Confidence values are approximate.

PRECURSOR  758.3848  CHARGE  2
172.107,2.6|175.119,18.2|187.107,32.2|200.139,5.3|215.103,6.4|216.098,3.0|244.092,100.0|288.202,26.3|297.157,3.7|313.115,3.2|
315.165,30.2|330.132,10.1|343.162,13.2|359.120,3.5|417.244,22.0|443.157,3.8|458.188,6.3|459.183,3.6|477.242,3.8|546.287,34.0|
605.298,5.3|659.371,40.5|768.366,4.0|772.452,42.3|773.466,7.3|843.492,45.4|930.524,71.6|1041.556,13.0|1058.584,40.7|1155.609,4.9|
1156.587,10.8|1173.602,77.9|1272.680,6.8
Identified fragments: 175.12 is y1, 187.11 is int. DV-CO, 215.10 is int. DV, 216.10 is a3, 244.09 is b3, 288.20 is y2, 315.17 is a4, 330.13 is int. DVD, 343.16 is b4, 417.24 is y3, 458.19 is b5, 546.29 is y4, 659.37 is y5, 772.45 is y6, 843.49 is y7, 930.52 is y8, 1041.56 is y9-NH3, 1058.58 is y9, 1155.61 is y10-H2O, 1156.59 is y10-NH3, 1173.60 is y10, 1272.68 is y11
Peptide call: GADVDQSALLEEIR
Est. probability: 99%
Calculated monoisotopic mass: 1514.7577 Da
Precursor error: -1.7 ppm
Bonds covered: 11 of 13
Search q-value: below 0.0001
Protein: Cytidylate kinase (cmk, Q9HZ70)

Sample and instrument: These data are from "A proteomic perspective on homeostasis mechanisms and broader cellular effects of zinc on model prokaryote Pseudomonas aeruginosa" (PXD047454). The sample comes from Pseudomonas aeruginosa PAO1. Sample conditions: material: cells; medium: M9 minimal medium; time: 16 h (mid-log phase). enzyme=trypsin. Note that the instrument was Q Exactive.